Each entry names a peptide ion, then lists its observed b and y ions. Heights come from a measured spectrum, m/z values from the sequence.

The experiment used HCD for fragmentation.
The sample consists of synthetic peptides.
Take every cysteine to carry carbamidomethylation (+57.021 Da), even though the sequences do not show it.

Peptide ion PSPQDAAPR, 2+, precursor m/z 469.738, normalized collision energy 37
175.119 = 392 [y1]
185.092 = 369 [b2]
272.172 = 178 [y2]
329.169 = 74 [y6(2+)]
377.696 = 721 [y7(2+)]
414.246 = 729 [y4]
529.273 = 918 [y5]
657.331 = 722 [y6]
754.384 = 1000 [y7]
841.416 = 456 [y8]

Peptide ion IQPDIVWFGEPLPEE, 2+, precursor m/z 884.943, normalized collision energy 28
148.060 = 46 [y1]
242.150 = 67 [b2]
277.103 = 47 [y2]
374.156 = 1000 [y3]
454.230 = 20 [b4]
487.240 = 17 [y4]
567.314 = 39 [b5]
584.293 = 237 [y5]
666.382 = 81 [b6]
770.357 = 55 [y7]
852.461 = 88 [b7]
917.425 = 63 [y8]
999.530 = 56 [b8]
1056.551 = 13 [b9]
1103.504 = 74 [y9]
1185.594 = 51 [b10]
1395.731 = 45 [b12]
1527.737 = 16 [y13]

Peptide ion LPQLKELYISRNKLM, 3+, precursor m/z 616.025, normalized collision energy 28
150.058 = 507 [y1]
211.144 = 324 [b2]
263.142 = 308 [y2]
339.203 = 292 [b3]
374.710 = 53 [y6(2+)]
431.252 = 65 [y7(2+)]
452.287 = 137 [b4]
493.289 = 113 [b8(2+)]
512.784 = 127 [y8(2+)]
569.326 = 132 [y9(2+)]
633.847 = 182 [y10(2+)]
697.895 = 354 [y11(2+)]
748.413 = 279 [y6]
754.437 = 645 [y12(2+)]
792.467 = 1000 [b13(2+)]
818.466 = 924 [y13(2+)]
849.009 = 470 [b14(2+)]
861.497 = 226 [y7]
866.993 = 748 [y14(2+)]
985.572 = 92 [b8]